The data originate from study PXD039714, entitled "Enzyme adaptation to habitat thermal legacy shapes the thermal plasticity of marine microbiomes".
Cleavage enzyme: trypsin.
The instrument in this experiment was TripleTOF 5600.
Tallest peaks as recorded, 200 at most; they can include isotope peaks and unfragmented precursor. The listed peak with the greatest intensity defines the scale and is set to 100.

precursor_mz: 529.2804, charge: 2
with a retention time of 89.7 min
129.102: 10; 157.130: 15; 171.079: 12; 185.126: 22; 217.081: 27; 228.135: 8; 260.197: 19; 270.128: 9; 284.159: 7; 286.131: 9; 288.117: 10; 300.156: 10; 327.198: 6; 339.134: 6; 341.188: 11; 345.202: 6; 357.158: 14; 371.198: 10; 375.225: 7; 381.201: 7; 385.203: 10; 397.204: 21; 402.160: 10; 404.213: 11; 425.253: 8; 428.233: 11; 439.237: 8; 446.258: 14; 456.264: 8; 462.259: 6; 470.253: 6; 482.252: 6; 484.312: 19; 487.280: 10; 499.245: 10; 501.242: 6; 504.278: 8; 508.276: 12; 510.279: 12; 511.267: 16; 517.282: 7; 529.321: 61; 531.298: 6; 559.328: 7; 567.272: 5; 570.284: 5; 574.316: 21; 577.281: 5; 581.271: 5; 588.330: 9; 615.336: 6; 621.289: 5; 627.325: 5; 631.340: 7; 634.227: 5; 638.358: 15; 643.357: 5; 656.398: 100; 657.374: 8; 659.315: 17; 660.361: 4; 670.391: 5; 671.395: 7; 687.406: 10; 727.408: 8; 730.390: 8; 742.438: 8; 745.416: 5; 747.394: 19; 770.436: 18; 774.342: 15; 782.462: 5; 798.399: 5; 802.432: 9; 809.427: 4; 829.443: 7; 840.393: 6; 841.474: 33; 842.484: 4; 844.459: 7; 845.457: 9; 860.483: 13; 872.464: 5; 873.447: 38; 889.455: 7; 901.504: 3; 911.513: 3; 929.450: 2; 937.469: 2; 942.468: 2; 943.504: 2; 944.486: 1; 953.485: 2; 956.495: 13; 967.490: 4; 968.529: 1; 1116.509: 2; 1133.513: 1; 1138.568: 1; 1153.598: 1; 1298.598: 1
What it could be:
1) TDANPLADLK [confident, 99%]
Modified residues: none
Formula: C45H76N12O17
Calculated mass: 1056.5451 Da
Mass error: +1.0 ppm
Intensity explained: 28%
Cleavages seen: 7 of 9
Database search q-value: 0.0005
Fragment assignments:
129.102 → y1-H2O+
217.081 → b2+
260.197 → y2+
288.117 → b3+
300.156 → LAD internal
375.225 → y3+
397.204 → PLAD internal
402.160 → b4+
446.258 → y4+
656.398 → y6+
770.436 → y7+
841.474 → y8+
842.484 → y8+ 13C
956.495 → y9+